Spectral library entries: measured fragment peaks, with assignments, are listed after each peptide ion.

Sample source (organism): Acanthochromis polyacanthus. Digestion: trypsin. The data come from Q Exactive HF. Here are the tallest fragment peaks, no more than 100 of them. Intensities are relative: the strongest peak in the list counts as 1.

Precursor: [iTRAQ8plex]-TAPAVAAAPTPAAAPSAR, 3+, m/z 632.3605
163.098 <1.000>; 938.505 <0.580> (y_10); 160.088 <0.458>; 323.221 <0.440>; 740.404 <0.332> (y_8);
169.097 <0.249>; 166.102 <0.237>; 162.094 <0.176>; 171.113 <0.151>; 645.383 <0.144> (b_4);
141.103 <0.143>; 175.119 <0.141> (y_1); 627.374 <0.133> (b_4-H2O); 459.284 <0.128> (b_2-H2O); 219.193 <0.128>;
430.240 <0.121> (y_4); 572.315 <0.120> (y_6); 194.125 <0.115>; 240.134 <0.101> (internal-APA); 201.183 <0.095>;
643.350 <0.092> (y_7); 199.107 <0.090>; 493.275 <0.088>; 177.113 <0.087>; 413.214 <0.086> (y_4-NH3);
424.283 <0.080>; 161.110 <0.076>; 920.492 <0.074> (y_10-H2O); 268.165 <0.074> (internal-PAV); 528.313 <0.072>;
477.297 <0.071> (b_2); 726.444 <0.071> (b_5-H2O); 797.479 <0.066> (b_6-H2O); 158.080 <0.065>; 501.279 <0.063> (y_5);
159.103 <0.062>; 614.334 <0.059>; 311.173 <0.058> (internal-AAAP); 460.269 <0.055>; 339.200 <0.053> (internal-APAV);
868.514 <0.053> (b_7-H2O); 453.253 <0.052>; 841.452 <0.050> (y_9); 163.111 <0.045>; 165.117 <0.045>;
147.108 <0.043>; 422.237 <0.043>; 408.247 <0.040>; 921.481 <0.039> (y_10-NH3); 181.097 <0.039>;
548.327 <0.039>; 322.236 <0.038>; 1009.540 <0.035> (y_11); 223.200 <0.035>; 644.363 <0.034>;
1080.575 <0.034> (y_12); 744.450 <0.033> (b_5); 111.063 <0.033>; 305.210 <0.032> (intact tag); 143.081 <0.032>;
143.100 <0.030>; 323.175 <0.026>; 157.097 <0.019>; 815.489 <0.019> (b_6); 145.110 <0.019>;
252.134 <0.019> (internal-APT-H2O); 221.194 <0.019>; 186.123 <0.018>; 212.532 <0.018>; 894.476 <0.018>;
671.399 <0.017>; 431.293 <0.017>; 314.190 <0.017>; 851.426 <0.017>; 410.239 <0.016> (internal-PAVAA);
203.182 <0.016>; 216.098 <0.016>; 367.198 <0.016> (internal-APTP); 149.116 <0.016>; 481.272 <0.016>;
101.071 <0.016>; 370.705 <0.015> (y_8²⁺); 716.422 <0.015>; 270.144 <0.015> (internal-APT); 335.190 <0.014>;
491.260 <0.014>; 619.372 <0.014>; 732.412 <0.014>; 564.314 <0.014>; 370.208 <0.014>;
139.087 <0.013>; 226.119 <0.013>; 205.189 <0.013>; 451.315 <0.013>; 240.168 <0.012>;
948.487 <0.012>; 957.572 <0.012> (b_8); 169.133 <0.012>; 209.091 <0.012>; 547.324 <0.012>
P(correct): 0.99

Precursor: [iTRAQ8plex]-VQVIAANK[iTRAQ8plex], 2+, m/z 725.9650
201.183 <1.000>; 404.279 <0.691> (b_1); 219.194 <0.665>; 145.110 <0.392>; 143.100 <0.378>;
205.191 <0.377>; 451.316 <0.375> (y_1); 305.210 <0.352> (intact tag); 532.338 <0.339> (b_2); 1146.713 <0.314>;
631.407 <0.287> (b_3); 147.108 <0.269>; 149.117 <0.225>; 203.184 <0.221>; 223.201 <0.215>;
139.087 <0.213>; 707.434 <0.176> (y_4); 141.103 <0.170>; 744.492 <0.170> (b_4); 161.111 <0.143>;
636.396 <0.138> (y_3); 820.515 <0.134> (y_5); 163.098 <0.131>; 1047.648 <0.127> (y_7); 565.359 <0.125> (y_2);
815.529 <0.123> (b_5); 376.293 <0.117>; 221.194 <0.114>; 1148.648 <0.114>; 603.414 <0.098> (a_3);
1145.667 <0.091>; 533.331 <0.088>; 141.093 <0.086>; 919.586 <0.086> (y_6); 886.568 <0.082> (b_6);
420.239 <0.080>; 165.118 <0.077>; 1000.607 <0.073> (b_7); 157.097 <0.069>; 188.111 <0.069>;
160.088 <0.065>; 433.268 <0.064>; 255.087 <0.057>; 162.095 <0.056>; 1306.801 <0.055>;
418.297 <0.054>; 1030.634 <0.052>; 376.246 <0.051>; 159.104 <0.050>; 1232.729 <0.048>;
887.553 <0.047>; 504.350 <0.045> (a_2); 773.485 <0.044>; 1129.695 <0.042>; 228.135 <0.040>;
166.102 <0.039>; 1017.611 <0.039>; 188.152 <0.037>; 1308.776 <0.036>; 388.287 <0.035>;
187.126 <0.033>; 677.420 <0.032>; 200.181 <0.032>; 646.407 <0.031>; 1231.688 <0.031>;
1305.776 <0.031>; 774.477 <0.031>; 920.601 <0.031>; 546.353 <0.031>; 403.280 <0.030>;
101.088 <0.030>; 1234.684 <0.030>; 1130.634 <0.030>; 265.140 <0.030>; 743.455 <0.029>;
531.340 <0.029>; 902.540 <0.029>; 1289.790 <0.029>; 678.442 <0.028>; 588.404 <0.028>;
1229.717 <0.027>; 175.119 <0.027>; 1303.796 <0.026>; 1302.797 <0.026>; 450.318 <0.026>;
163.111 <0.026>; 434.255 <0.025>; 330.150 <0.025>; 436.253 <0.025>; 184.097 <0.025>;
1310.824 <0.023>; 413.224 <0.016>; 1228.720 <0.016>; 1311.797 <0.016>; 233.133 <0.015>;
517.370 <0.015>; 706.461 <0.015>; 170.100 <0.015>; 314.153 <0.015>; 789.447 <0.015>
P(correct): 0.99

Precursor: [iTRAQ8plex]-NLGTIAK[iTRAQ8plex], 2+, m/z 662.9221
201.183 <1.000>; 219.194 <0.605>; 419.253 <0.384> (b_1); 205.190 <0.378>; 145.110 <0.351>;
143.100 <0.325>; 1020.630 <0.318>; 451.315 <0.261> (y_1); 223.201 <0.221>; 147.108 <0.219>;
139.087 <0.212>; 149.116 <0.202>; 305.210 <0.177> (intact tag); 203.184 <0.162>; 141.102 <0.159>;
433.270 <0.154>; 1022.589 <0.120>; 161.112 <0.120>; 532.339 <0.115> (b_2); 522.351 <0.103> (y_2);
874.527 <0.097> (b_6); 793.507 <0.092> (y_5); 1106.644 <0.090>; 1180.716 <0.087>; 221.195 <0.078>;
690.404 <0.076> (b_4); 418.295 <0.075>; 803.480 <0.072> (b_5); 504.340 <0.071> (a_2); 141.092 <0.065>;
1182.699 <0.064>; 404.275 <0.062>; 660.391 <0.061>; 165.117 <0.056>; 157.097 <0.039>;
589.365 <0.039> (b_3); 892.557 <0.036>; 420.243 <0.036>; 672.394 <0.036> (b_4-H2O); 434.253 <0.031>;
1003.603 <0.031>; 101.088 <0.028>; 160.088 <0.028>; 1163.701 <0.028>; 188.110 <0.028>;
785.472 <0.027> (b_5-H2O); 804.495 <0.027>; 635.437 <0.026> (y_3); 1184.726 <0.025>; 388.282 <0.025>;
1178.672 <0.025>; 779.496 <0.024>; 213.657 <0.024>; 775.493 <0.024> (y_5-H2O); 1019.598 <0.023>;
473.296 <0.022>
P(correct): 0.99

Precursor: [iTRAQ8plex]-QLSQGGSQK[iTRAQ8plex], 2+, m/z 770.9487
201.183 <1.000>; 433.269 <0.885> (b_1); 219.194 <0.754>; 395.225 <0.501>; 613.406 <0.494>;
1236.682 <0.464>; 614.379 <0.455>; 143.100 <0.448>; 147.108 <0.404>; 161.111 <0.396>;
305.210 <0.347> (intact tag); 205.190 <0.327>; 163.098 <0.311>; 145.111 <0.306>; 546.356 <0.282> (b_2);
1108.616 <0.264> (y_8); 509.381 <0.256>; 163.111 <0.254>; 451.315 <0.251> (y_1); 139.086 <0.251>;
141.103 <0.248>; 160.088 <0.221>; 393.218 <0.215>; 165.117 <0.204>; 149.117 <0.197>;
223.200 <0.182>; 710.441 <0.176>; 995.535 <0.154> (y_7); 145.100 <0.153>; 203.184 <0.148>;
552.298 <0.146>; 780.450 <0.145> (y_5); 1219.642 <0.136>; 753.452 <0.135>; 166.102 <0.119>;
159.104 <0.111>; 141.093 <0.109>; 221.194 <0.109>; 157.098 <0.106>; 518.355 <0.105> (a_2);
633.383 <0.102> (b_3); 1322.701 <0.097>; 752.472 <0.097>; 1090.573 <0.095> (b_8); 162.094 <0.086>;
1218.666 <0.053>; 291.197 <0.051>; 405.273 <0.050> (a_1); 762.446 <0.047> (precursor-NH3²⁺); 891.477 <0.047> (y_6-NH3);
321.203 <0.047>; 761.446 <0.046> (b_4); 188.111 <0.046>; 818.466 <0.043> (b_5); 362.234 <0.042>;
432.267 <0.041>; 666.401 <0.041> (y_3); 1396.774 <0.040>; 303.194 <0.040>; 322.234 <0.038>;
908.497 <0.037> (y_6); 489.260 <0.036> (y_7-H2O²⁺); 344.165 <0.036>; 207.128 <0.035>; 1107.607 <0.035>;
579.369 <0.034> (y_2); 667.436 <0.033>; 875.490 <0.033> (b_6); 1235.625 <0.032>; 1118.610 <0.032>;
723.420 <0.031> (y_4); 206.124 <0.030>; 394.213 <0.030>; 158.081 <0.030>; 328.168 <0.030>;
122.064 <0.030>; 491.360 <0.028>; 205.122 <0.028>; 317.174 <0.028>; 366.273 <0.027>;
143.111 <0.027>
P(correct): 0.99

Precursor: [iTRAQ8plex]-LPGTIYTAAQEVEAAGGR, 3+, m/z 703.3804
644.335 <1.000>; 418.294 <0.454> (b_1); 219.194 <0.224>; 163.098 <0.221>; 201.183 <0.203>;
160.088 <0.171>; 175.119 <0.158> (y_1); 161.111 <0.141>; 166.102 <0.140>; 659.348 <0.138> (y_7);
136.076 <0.133> (imm(Y)); 305.210 <0.121> (intact tag); 162.094 <0.112>; 788.390 <0.111> (y_8); 560.278 <0.106> (y_6);
143.100 <0.102>; 147.108 <0.099>; 431.237 <0.099> (y_5); 370.751 <0.086>; 916.449 <0.079> (y_9);
451.316 <0.078>; 323.208 <0.076>; 145.111 <0.073>; 987.480 <0.065> (y_10); 139.086 <0.064>;
101.071 <0.059> (imm(Q)); 165.117 <0.059>; 426.151 <0.059>; 205.190 <0.058>; 289.163 <0.055> (y_3);
149.117 <0.054>; 141.104 <0.053>; 597.304 <0.053>; 223.201 <0.049>; 768.495 <0.047> (b_5-H2O);
360.200 <0.047> (y_4); 187.089 <0.047>; 899.421 <0.046> (y_9-NH3); 141.091 <0.045>; 159.104 <0.044>;
258.110 <0.041>; 110.072 <0.040>; 158.079 <0.039>; 203.185 <0.039>; 259.091 <0.039>;
221.194 <0.039>; 404.280 <0.038>; 157.097 <0.037>; 169.133 <0.036>; 686.349 <0.034>;
145.099 <0.034>; 173.092 <0.033>; 390.300 <0.033> (a_1); 376.247 <0.033>; 507.798 <0.032>;
158.093 <0.032> (y_1-NH3); 257.092 <0.031>; 384.747 <0.031>; 163.111 <0.031>; 255.085 <0.029>;
200.102 <0.029> (internal-AAG); 1058.521 <0.028> (y_11); 102.055 <0.026> (imm(E)); 417.292 <0.025>; 590.378 <0.025>;
351.201 <0.024>; 1159.566 <0.021> (y_12); 247.107 <0.020>; 240.098 <0.020>; 174.131 <0.020>;
201.124 <0.016>; 272.137 <0.013> (y_3-NH3); 183.076 <0.013>; 272.167 <0.013>; 232.140 <0.013> (y_2);
514.266 <0.012>; 931.557 <0.012> (b_6-H2O); 770.373 <0.012> (y_8-H2O); 188.110 <0.012>; 288.203 <0.012>;
161.075 <0.012>; 112.087 <0.012> (imm(R-NH3)); 197.128 <0.011>; 1100.610 <0.011>; 304.225 <0.011>;
162.111 <0.011>; 340.150 <0.011>; 269.148 <0.011>; 226.118 <0.010>; 130.068 <0.010>;
374.233 <0.010>; 179.121 <0.010>
P(correct): 0.99